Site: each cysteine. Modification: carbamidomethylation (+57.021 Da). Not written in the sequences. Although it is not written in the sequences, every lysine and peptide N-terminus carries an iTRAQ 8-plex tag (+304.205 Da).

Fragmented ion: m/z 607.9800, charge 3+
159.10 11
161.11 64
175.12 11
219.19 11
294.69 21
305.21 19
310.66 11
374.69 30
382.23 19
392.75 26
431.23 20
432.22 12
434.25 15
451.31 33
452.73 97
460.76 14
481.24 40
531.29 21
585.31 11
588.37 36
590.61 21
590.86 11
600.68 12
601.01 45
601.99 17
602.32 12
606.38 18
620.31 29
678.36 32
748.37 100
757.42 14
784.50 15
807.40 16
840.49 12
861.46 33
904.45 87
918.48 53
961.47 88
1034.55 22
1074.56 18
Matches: unknown

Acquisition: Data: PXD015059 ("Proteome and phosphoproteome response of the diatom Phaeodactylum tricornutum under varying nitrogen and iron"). Sample organism: Phaeodactylum tricornutum. Recorded for this sample: material: cells. Enzymatic digestion was performed using trypsin. MS used: LTQ Orbitrap Velos.